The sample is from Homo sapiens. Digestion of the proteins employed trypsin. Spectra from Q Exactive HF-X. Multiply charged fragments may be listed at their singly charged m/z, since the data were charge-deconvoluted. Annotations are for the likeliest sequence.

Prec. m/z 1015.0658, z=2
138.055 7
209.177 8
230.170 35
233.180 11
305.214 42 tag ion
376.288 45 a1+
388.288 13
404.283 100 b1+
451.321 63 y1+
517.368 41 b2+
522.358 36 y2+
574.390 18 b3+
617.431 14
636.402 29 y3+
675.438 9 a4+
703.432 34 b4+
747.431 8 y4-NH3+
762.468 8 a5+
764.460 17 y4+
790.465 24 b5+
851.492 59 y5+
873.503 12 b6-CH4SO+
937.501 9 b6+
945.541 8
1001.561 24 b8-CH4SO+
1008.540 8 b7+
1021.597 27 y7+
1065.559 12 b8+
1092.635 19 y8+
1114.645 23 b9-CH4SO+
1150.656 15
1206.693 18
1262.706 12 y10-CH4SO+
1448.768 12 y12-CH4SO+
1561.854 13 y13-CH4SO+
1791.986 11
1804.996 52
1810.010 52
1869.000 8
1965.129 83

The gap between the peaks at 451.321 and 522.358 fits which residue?
Subtraction gives 71.037, which matches the residue mass of alanine (A) (71.037).

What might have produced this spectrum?
[TMTpro]-VLGESM[Oxidation]AGISQNAK[TMTpro] - 99%

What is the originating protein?
Talin-2 (TLN2, Q9Y4G6), residues 1404 to 1417.

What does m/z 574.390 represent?
The ion at m/z 574.390 is b3+, corresponding to the first 3 residues (VLG), charge 1+.

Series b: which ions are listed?
b1, b2, b3, b4, b5, b6, b7 and b8.

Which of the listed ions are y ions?
y1, y2, y3, y4, y5, y7 and y8.